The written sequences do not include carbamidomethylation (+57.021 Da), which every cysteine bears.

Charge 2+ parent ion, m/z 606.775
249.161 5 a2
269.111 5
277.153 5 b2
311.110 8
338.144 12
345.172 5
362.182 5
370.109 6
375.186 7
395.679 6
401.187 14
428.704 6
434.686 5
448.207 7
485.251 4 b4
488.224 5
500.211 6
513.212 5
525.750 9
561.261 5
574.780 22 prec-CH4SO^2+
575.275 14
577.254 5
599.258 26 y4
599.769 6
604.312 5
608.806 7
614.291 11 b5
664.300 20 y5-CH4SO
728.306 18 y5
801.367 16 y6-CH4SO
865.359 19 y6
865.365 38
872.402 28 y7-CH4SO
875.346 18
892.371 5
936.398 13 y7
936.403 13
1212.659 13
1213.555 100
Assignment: YLAHEYM(ox)NR
Est. probability: 0.99
Bond coverage: 4 of 8 | Source protein: Methyltransferase (CCNA_01069, A0A0H3C8J9) | Position in protein: 221-229 | Observed mass: 1211.535 Da | Stretches of unproven order: Y1-L2, Y6-R9

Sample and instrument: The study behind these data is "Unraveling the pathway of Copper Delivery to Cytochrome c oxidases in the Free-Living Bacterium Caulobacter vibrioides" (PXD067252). The sample is from Caulobacter vibrioides NA1000. Sample conditions: strain: NA1000; material: whole cells. Digestion of the proteins employed trypsin. Run on timsTOF Pro.